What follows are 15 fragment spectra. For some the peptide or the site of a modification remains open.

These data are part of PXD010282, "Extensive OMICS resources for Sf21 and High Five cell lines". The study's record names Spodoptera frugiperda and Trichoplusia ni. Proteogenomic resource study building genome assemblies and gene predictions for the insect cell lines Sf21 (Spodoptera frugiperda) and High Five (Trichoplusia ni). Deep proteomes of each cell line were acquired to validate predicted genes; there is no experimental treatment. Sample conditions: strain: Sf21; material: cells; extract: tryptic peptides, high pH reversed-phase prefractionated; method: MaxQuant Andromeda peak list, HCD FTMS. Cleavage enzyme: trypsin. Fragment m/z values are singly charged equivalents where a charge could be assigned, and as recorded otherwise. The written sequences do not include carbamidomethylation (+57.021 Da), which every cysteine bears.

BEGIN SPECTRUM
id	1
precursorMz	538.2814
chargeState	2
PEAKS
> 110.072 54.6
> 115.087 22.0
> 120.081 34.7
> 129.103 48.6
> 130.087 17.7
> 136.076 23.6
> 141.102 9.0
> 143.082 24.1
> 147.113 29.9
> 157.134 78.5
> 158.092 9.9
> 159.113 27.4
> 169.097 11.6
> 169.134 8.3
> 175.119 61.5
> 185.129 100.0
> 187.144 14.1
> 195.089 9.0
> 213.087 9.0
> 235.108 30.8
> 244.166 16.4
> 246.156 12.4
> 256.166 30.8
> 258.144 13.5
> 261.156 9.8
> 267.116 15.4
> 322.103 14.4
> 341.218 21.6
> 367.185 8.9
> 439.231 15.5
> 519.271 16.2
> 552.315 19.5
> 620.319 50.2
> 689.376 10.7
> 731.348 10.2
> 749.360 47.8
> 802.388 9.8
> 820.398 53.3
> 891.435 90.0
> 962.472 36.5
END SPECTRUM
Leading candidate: LAAAETCLAR (prob. 0.99)
Elemental formula: C44H78N14O15S
Intensity explained: 58%
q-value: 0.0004
Source protein: dolichyl-phosphate-mannose--protein mannosyltransferase (LOC118263786, A0A9R0E8J4)
Location: 822-831
Fragment annotation: 175.119 (y1), 246.156 (y2), 519.271 (y4), 620.319 (y5), 749.360 (y6), 820.398 (y7), 891.435 (y8), 962.472 (y9), 185.129 (b2), 256.166 (b3), 158.092 (y1-NH3), 731.348 (y6-H2O), 802.388 (y7-H2O), 157.134 (a2), 115.087 (int. AA-CO), 143.082 (int. AA)

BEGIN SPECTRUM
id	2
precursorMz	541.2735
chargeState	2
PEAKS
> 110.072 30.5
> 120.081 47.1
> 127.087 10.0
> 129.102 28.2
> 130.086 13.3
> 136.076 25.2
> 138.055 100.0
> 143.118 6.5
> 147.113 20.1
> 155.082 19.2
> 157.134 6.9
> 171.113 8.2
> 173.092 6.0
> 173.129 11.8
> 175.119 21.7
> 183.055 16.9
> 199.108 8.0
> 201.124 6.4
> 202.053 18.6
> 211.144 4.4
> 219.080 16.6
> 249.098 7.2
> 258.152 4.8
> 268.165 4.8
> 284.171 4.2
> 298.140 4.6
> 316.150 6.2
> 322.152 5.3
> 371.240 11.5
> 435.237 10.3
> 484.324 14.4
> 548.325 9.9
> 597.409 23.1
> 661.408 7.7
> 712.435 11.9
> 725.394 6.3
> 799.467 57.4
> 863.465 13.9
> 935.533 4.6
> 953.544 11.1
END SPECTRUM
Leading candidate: AM[Oxidation]SDLLIM[Oxidation]R (prob. 0.90)
Elemental formula: C44H80N12O15S2
Intensity explained: 35%
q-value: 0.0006
Fragment annotation: 175.119 (y1), 322.152 (y2), 435.237 (y3), 548.325 (y4), 661.408 (y5), 863.465 (y7), 219.080 (b2), 371.240 (y3-CH4SO), 484.324 (y4-CH4SO), 597.409 (y5-CH4SO), 712.435 (y6-CH4SO), 799.467 (y7-CH4SO), 155.082 (b2-CH4SO)

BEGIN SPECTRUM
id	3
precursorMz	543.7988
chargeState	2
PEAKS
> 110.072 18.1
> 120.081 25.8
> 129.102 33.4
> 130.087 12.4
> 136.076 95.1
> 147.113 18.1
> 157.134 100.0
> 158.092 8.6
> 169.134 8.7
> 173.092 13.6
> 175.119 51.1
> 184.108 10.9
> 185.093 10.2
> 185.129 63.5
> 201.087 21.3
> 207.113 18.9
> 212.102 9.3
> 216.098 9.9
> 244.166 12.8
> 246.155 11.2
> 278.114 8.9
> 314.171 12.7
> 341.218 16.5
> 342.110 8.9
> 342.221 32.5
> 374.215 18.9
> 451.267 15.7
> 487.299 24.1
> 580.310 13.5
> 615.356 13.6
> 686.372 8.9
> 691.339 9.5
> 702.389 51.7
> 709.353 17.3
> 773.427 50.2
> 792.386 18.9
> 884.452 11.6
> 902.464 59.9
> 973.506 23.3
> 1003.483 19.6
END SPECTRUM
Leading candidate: LAEASQIQAR (prob. 0.99)
Elemental formula: C45H79N15O16
Intensity explained: 55%
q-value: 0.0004
Fragment annotation: 175.119 (y1), 246.155 (y2), 374.215 (y3), 487.299 (y4), 615.356 (y5), 702.389 (y6), 773.427 (y7), 902.464 (y8), 973.506 (y9), 185.129 (b2), 314.171 (b3), 158.092 (y1-NH3), 884.452 (y8-H2O), 157.134 (a2), 173.092 (int. AE-CO), 201.087 (int. AE), 216.098 (int. SQ)

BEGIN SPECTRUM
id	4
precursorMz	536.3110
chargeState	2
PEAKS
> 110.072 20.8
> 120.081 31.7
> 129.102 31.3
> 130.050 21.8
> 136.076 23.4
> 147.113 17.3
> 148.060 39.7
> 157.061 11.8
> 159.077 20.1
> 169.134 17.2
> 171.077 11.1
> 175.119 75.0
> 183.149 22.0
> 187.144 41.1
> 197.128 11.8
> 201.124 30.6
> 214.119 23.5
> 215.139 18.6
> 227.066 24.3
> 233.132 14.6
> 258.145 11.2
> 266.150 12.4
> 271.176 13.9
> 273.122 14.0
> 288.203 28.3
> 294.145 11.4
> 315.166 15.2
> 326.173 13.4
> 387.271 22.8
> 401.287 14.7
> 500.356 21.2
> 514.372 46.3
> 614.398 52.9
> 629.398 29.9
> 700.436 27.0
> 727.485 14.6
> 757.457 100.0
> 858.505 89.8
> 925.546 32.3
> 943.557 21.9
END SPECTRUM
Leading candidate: GGVTGADLLLR (prob. 0.99)
Elemental formula: C46H82N14O15
Intensity explained: 48%
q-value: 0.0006
Fragment annotation: 175.119 (y1), 288.203 (y2), 401.287 (y3), 514.372 (y4), 629.398 (y5), 700.436 (y6), 757.457 (y7), 858.505 (y8), 214.119 (b3), 315.166 (b4), 271.176 (y2-NH3), 159.077 (int. TG), 201.124 (int. VT), 258.145 (int. GVT)

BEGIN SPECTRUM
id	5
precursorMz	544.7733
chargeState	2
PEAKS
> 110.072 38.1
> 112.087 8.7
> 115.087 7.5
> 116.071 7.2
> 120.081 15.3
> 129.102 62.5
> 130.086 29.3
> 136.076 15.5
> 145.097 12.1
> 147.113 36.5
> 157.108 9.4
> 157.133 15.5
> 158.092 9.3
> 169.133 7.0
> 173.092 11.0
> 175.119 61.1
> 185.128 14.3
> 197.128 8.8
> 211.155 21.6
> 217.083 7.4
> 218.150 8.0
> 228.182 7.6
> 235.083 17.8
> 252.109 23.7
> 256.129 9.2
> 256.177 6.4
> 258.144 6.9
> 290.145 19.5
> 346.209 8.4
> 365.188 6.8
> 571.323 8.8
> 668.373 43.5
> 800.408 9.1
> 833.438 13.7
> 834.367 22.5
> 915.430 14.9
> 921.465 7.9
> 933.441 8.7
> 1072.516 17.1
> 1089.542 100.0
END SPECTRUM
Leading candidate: LGNHLDYEK (prob. 0.60)
Fragment annotation: 147.113 (y1), 129.102 (y1-H2O), 130.086 (y1-NH3), 258.144 (y2-H2O), 110.072 (imm. H), 136.076 (imm. Y)

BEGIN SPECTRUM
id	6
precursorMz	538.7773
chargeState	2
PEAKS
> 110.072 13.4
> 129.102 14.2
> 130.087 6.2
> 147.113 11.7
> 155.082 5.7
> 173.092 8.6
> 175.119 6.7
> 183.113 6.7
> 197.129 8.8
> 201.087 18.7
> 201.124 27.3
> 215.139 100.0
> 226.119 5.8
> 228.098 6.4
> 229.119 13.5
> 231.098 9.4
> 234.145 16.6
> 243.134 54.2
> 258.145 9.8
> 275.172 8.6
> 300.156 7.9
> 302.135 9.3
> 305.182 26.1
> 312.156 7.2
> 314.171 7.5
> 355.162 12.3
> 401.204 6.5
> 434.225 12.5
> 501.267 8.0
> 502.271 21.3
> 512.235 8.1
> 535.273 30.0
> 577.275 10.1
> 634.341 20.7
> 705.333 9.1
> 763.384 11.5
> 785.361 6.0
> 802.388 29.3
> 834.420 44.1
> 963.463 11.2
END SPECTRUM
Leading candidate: LEAEVTEASK (prob. 0.99)
Elemental formula: C45H77N11O19
Intensity explained: 73%
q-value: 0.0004
Fragment annotation: 147.113 (y1), 234.145 (y2), 305.182 (y3), 434.225 (y4), 535.273 (y5), 634.341 (y6), 763.384 (y7), 834.420 (y8), 963.463 (y9), 243.134 (b2), 314.171 (b3), 129.102 (y1-H2O), 130.087 (y1-NH3), 215.139 (a2), 173.092 (int. EA-CO), 183.113 (int. VT-H2O), 201.087 (int. EA), 201.124 (int. VT), 229.119 (int. EV), 231.098 (int. TE), 300.156 (int. AEV), 302.135 (int. TEA), 401.204 (int. AEVT)

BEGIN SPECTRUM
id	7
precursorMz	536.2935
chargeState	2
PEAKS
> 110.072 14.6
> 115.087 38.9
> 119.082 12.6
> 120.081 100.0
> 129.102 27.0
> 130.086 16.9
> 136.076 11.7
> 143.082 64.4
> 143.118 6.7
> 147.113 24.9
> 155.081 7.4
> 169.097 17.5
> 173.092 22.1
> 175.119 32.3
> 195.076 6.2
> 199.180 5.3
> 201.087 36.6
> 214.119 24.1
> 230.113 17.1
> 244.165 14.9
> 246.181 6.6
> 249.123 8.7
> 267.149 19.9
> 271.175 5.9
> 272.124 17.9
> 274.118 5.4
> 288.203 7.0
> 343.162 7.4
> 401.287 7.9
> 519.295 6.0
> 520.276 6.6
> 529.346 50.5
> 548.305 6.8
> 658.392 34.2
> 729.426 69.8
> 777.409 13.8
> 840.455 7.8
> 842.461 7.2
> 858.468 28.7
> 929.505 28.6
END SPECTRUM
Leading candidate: AAAEAEGALLR (prob. 0.99)
Elemental formula: C45H78N14O16
Intensity explained: 57%
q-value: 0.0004
Fragment annotation: 175.119 (y1), 288.203 (y2), 401.287 (y3), 529.346 (y5), 658.392 (y6), 729.426 (y7), 858.468 (y8), 929.505 (y9), 143.082 (b2), 214.119 (b3), 343.162 (b4), 271.175 (y2-NH3), 840.455 (y8-H2O), 115.087 (a2), 173.092 (int. AE-CO), 201.087 (int. AE), 272.124 (int. AAE)

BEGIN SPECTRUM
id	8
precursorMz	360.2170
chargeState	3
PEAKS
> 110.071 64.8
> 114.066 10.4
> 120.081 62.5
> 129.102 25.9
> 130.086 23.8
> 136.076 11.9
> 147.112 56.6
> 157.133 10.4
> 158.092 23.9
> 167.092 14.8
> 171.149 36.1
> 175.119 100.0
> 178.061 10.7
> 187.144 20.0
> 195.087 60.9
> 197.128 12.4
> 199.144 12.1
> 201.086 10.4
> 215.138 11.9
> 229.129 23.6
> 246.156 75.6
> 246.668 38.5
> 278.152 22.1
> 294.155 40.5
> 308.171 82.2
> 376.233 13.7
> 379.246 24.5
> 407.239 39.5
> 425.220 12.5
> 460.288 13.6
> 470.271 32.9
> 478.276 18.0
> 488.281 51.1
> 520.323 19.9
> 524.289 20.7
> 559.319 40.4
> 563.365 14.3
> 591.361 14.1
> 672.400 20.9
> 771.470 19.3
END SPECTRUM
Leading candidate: LGHVLAELAR (prob. 0.99)
Elemental formula: C48H83N15O13
Intensity explained: 64%
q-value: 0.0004
Source protein: SFRICE_009718 (SFRICE_009718, A0A2H1VLI5)
Location: 1901-1910
Fragment annotation: 175.119 (y1), 246.156 (y2), 488.281 (y4), 559.319 (y5), 672.400 (y6), 771.470 (y7), 308.171 (b3), 407.239 (b4), 520.323 (b5), 591.361 (b6), 158.092 (y1-NH3), 229.129 (y2-NH3), 470.271 (y4-H2O), 379.246 (a4), 563.365 (a6), 167.092 (int. GH-CO), 195.087 (int. GH), 201.086 (int. AE), 294.155 (int. GHV), 110.071 (imm. H)

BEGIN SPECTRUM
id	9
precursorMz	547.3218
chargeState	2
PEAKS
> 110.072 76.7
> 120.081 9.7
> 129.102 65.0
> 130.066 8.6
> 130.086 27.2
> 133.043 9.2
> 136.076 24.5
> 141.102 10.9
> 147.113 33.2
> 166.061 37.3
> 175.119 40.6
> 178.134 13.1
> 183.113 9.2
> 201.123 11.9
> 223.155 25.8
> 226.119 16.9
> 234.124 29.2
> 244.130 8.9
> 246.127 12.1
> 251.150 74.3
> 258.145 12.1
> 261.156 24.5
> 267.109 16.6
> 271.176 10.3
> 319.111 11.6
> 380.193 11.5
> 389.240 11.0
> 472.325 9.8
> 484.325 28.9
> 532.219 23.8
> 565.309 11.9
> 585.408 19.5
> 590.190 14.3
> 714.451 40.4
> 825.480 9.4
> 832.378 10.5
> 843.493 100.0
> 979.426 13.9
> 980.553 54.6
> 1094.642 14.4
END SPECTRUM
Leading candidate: LHEELAILR (prob. 0.99)
Elemental formula: C49H84N14O14
Intensity explained: 49%
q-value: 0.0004
Fragment annotation: 175.119 (y1), 472.325 (y4), 585.408 (y5), 714.451 (y6), 843.493 (y7), 980.553 (y8), 251.150 (b2), 380.193 (b3), 271.176 (y2-NH3), 825.480 (y7-H2O), 223.155 (a2), 267.109 (int. HE), 110.072 (imm. H)

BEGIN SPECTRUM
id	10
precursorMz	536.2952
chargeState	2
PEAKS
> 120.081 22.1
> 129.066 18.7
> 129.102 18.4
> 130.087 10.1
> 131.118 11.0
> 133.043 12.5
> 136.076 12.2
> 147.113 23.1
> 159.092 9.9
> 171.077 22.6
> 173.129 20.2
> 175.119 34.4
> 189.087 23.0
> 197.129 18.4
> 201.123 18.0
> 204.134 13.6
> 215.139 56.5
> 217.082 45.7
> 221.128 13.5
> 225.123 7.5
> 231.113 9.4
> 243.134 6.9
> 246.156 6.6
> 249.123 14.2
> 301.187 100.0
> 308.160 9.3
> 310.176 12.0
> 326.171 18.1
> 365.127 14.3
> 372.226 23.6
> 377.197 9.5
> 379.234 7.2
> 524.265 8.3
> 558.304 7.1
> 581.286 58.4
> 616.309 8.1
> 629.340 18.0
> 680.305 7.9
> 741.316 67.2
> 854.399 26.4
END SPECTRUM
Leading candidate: EITVAWAPGK (prob. 0.99)
Elemental formula: C50H78N12O14
Intensity explained: 37%
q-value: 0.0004
Fragment annotation: 147.113 (y1), 204.134 (y2), 301.187 (y3), 372.226 (y4), 558.304 (y5), 629.340 (y6), 243.134 (b2), 129.102 (y1-H2O), 130.087 (y1-NH3), 225.123 (b2-H2O), 326.171 (b3-H2O), 215.139 (a2), 159.092 (imm. W)

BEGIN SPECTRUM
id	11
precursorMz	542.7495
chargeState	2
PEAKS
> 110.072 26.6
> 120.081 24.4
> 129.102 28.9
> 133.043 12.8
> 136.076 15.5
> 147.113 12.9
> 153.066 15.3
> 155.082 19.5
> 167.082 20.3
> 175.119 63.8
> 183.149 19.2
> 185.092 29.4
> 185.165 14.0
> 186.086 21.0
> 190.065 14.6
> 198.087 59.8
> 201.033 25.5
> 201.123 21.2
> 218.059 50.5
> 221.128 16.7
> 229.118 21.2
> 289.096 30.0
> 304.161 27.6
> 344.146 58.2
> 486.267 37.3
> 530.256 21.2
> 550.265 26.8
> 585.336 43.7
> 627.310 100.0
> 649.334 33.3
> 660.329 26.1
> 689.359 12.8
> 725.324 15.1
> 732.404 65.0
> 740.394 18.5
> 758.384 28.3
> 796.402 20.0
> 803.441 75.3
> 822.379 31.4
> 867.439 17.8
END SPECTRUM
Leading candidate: GCAFVVM[Oxidation]ER (prob. 0.99)
Elemental formula: C45H73N13O14S2
Intensity explained: 44%
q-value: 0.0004
Fragment annotation: 175.119 (y1), 304.161 (y2), 550.265 (y4), 649.334 (y5), 796.402 (y6), 867.439 (y7), 218.059 (b2), 289.096 (b3), 486.267 (y4-CH4SO), 585.336 (y5-CH4SO), 732.404 (y6-CH4SO), 803.441 (y7-CH4SO), 190.065 (a2), 120.081 (imm. F), 133.043 (imm. C(cam))

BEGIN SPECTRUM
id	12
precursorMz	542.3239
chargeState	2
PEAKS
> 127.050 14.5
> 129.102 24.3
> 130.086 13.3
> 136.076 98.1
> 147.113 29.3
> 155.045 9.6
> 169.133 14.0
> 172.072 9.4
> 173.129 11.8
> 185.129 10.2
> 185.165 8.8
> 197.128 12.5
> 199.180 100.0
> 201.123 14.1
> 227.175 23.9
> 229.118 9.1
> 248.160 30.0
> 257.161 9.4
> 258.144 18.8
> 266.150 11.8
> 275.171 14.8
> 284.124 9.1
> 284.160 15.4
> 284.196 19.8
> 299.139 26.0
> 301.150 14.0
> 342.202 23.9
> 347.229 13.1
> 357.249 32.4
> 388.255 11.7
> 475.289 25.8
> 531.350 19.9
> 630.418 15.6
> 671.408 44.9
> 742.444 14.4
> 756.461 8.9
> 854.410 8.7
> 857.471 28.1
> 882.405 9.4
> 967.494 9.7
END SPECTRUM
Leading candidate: LLDAPVSLQK (prob. 0.50); else LLDAPVSIQK (prob. 0.50)
Fragment annotation (best match): 147.113 (y1), 275.171 (y2), 388.255 (y3), 475.289 (y4), 671.408 (y6), 742.444 (y7), 857.471 (y8), 227.175 (b2), 342.202 (b3), 129.102 (y1-H2O), 130.086 (y1-NH3), 257.161 (y2-H2O), 258.144 (y2-NH3), 199.180 (a2), 169.133 (int. PV-CO), 173.129 (int. SL-CO), 197.128 (int. PV), 201.123 (int. SL), 229.118 (int. LD), 266.150 (int. PVS-H2O), 284.124 (int. DAP), 284.160 (int. PVS)

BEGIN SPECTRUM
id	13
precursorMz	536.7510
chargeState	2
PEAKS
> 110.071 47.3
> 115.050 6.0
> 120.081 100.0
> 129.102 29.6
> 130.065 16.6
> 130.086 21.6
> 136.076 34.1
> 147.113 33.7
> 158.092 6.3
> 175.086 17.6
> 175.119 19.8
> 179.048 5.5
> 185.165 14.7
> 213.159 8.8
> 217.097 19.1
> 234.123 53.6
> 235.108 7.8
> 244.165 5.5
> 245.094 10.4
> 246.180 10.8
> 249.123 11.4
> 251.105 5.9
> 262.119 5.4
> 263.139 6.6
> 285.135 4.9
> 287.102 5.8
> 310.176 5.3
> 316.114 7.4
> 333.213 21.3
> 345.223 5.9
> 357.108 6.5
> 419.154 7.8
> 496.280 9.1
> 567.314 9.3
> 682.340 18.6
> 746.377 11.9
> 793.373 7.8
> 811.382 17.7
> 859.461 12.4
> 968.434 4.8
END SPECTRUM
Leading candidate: NFEDAYSVK (prob. 0.99)
Elemental formula: C48H69N11O17
Intensity explained: 61%
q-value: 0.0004
Fragment annotation: 147.113 (y1), 246.180 (y2), 333.213 (y3), 496.280 (y4), 567.314 (y5), 682.340 (y6), 811.382 (y7), 262.119 (b2), 129.102 (y1-H2O), 130.086 (y1-NH3), 793.373 (y7-H2O), 245.094 (b2-NH3), 234.123 (a2), 235.108 (int. AY), 316.114 (int. EDA), 120.081 (imm. F), 136.076 (imm. Y)

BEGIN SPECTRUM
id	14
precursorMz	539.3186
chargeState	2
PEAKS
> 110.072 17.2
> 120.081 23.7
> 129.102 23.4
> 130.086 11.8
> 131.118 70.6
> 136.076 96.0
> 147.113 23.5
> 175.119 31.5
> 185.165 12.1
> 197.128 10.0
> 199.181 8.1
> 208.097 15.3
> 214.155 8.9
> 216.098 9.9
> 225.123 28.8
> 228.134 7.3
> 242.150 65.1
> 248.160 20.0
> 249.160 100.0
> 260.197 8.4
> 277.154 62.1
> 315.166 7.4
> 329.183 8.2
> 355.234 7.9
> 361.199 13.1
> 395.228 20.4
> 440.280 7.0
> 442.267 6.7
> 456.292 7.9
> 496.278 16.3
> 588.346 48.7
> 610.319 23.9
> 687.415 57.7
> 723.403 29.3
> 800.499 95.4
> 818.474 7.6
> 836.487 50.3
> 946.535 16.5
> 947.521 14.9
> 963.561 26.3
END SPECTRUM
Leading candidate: LQLLNTFTK (prob. 0.99)
Elemental formula: C50H84N12O14
Intensity explained: 36%
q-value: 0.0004
Source protein: ATP synthase mitochondrial F1 complex assembly factor 1 (LOC118270114, A0A2H1V782)
Location: 254-262
Fragment annotation: 147.113 (y1), 248.160 (y2), 395.228 (y3), 496.278 (y4), 610.319 (y5), 723.403 (y6), 836.487 (y7), 242.150 (b2), 355.234 (b3), 129.102 (y1-H2O), 130.086 (y1-NH3), 818.474 (y7-H2O), 946.535 (y8-H2O), 947.521 (y8-NH3), 225.123 (b2-NH3), 214.155 (a2), 329.183 (int. LNT), 442.267 (int. LLNT), 120.081 (imm. F)

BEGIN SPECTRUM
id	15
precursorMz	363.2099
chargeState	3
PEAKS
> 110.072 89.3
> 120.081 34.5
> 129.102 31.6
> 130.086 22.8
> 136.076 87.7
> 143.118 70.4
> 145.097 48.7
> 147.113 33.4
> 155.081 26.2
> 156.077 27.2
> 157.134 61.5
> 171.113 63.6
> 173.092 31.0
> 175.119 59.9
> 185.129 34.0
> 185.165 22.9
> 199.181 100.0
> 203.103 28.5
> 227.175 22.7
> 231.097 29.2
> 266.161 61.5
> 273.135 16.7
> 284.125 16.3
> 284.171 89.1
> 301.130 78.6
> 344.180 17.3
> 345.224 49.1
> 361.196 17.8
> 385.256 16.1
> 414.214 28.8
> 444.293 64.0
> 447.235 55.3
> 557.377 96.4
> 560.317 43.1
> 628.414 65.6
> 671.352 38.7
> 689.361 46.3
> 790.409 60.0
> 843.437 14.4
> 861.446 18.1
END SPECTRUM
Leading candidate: LLATEIYHK (prob. 0.99)
Elemental formula: C51H82N12O14
Intensity explained: 47%
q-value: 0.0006
Fragment annotation: 147.113 (y1), 284.171 (y2), 447.235 (y3), 560.317 (y4), 689.361 (y5), 790.409 (y6), 861.446 (y7), 227.175 (b2), 129.102 (y1-H2O), 130.086 (y1-NH3), 266.161 (y2-H2O), 671.352 (y5-H2O), 843.437 (y7-H2O), 199.181 (a2), 344.180 (int. TEI), 414.214 (int. IYH), 110.072 (imm. H), 136.076 (imm. Y)